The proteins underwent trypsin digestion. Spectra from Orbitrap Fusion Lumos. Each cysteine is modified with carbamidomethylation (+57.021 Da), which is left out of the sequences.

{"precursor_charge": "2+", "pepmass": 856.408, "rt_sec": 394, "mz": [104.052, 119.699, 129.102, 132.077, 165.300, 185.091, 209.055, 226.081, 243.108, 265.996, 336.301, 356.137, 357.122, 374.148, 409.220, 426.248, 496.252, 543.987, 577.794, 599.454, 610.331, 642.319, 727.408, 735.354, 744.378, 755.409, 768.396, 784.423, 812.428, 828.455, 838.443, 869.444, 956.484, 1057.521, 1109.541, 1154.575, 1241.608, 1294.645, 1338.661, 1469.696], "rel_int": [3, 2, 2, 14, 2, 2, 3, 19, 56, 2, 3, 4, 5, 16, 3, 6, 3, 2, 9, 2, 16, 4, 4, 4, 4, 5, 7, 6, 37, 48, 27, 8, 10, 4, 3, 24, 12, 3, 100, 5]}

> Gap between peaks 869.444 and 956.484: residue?
Between the peaks lies a gap of 87.040, matching serine (S), for which the residue mass is 87.032.

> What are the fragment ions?
imm(M) = 104.052; internal-PS = 185.091; b2-NH3 = 226.081; b2 = 243.108; b3-H2O = 356.137; b3-NH3 = 357.122; b3 = 374.148; y4-NH3 = 409.220; y4 = 426.248; y5-NH3 = 496.252; y12++ = 577.794; y6 = 610.331; y15++ = 735.354; y8 = 768.396; y9 = 869.444; y10 = 956.484; y11 = 1057.521; y12 = 1154.575; y13 = 1241.608; y14 = 1338.661; y15 = 1469.696

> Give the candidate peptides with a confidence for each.
NQMPSPTSTGTPSPGPR
Confidence: 0.99